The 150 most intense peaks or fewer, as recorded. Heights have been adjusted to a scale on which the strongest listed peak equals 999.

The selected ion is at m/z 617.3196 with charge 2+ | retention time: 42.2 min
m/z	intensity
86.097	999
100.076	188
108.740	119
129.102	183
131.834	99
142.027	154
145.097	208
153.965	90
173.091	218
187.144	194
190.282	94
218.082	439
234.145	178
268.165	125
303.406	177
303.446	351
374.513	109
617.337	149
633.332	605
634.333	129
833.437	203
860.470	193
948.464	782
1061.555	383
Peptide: ATLDEDNLKSK
Probability: 90%
Modified residues: none
Elemental formula: C51H88N14O21
Monoisotopic mass: 1232.6248 Da
Matched intensity: 51%
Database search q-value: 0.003
Organism: Drosophila virilis
Observed mass: 1232.625 Da
Order taken from the database: A1-T2, E5-K9, S10-K11
Matched peaks: 86.097 [imm(L/I)] | 129.102 [y1-18] | 145.097 [a2] | 173.091 [b2] | 234.145 [y2] | 268.165 [b3-18] | 833.437 [y7] | 948.464 [y8] | 1061.555 [y9]

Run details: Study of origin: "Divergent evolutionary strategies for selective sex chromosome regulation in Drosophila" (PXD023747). This sample is of Drosophila virilis origin. The sample: treatment: FLAG-only control pull-down; extract: anti-FLAG affinity purification, on-bead tryptic digest. Proteolysis was carried out with trypsin. MS2 spectra: HCD, acquired on Q Exactive HF.